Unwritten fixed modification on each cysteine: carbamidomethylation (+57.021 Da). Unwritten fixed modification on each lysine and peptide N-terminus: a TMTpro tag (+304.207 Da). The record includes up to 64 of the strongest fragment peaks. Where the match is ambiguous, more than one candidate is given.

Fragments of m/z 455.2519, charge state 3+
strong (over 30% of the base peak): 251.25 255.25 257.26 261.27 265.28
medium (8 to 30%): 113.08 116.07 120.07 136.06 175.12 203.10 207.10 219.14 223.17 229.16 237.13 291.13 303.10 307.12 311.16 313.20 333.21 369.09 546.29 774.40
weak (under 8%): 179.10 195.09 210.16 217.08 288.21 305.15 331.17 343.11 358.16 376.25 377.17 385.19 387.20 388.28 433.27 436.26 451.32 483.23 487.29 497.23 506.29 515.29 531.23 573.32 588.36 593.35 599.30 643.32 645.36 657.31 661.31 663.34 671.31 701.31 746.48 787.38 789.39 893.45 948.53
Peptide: ERLDEELR (good, 90%)
PTMs: only the fixed ones | Calculated mass: 1362.7428 Da | Share of listed intensity explained: 6% | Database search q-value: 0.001 | Order taken from the database: E1-R2
Assignments:
- 175.12: y_1
- 288.21: y_2
- 331.17: y_5 2+
- 546.29: y_4
- 573.32: b_2-NH3
- 643.32: y_5-H2O
- 661.31: y_5
- 774.40: y_6

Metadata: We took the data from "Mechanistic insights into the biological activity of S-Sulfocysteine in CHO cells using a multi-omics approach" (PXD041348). The sample was taken from Cricetulus griseus. The sample: run type: fraction series; strain: CHO-K1 GS; material: cells; extract: tryptic peptides, high pH reversed-phase fraction; fraction: fraction 1. Protein cleavage by trypsin. Recorded on timsTOF Pro.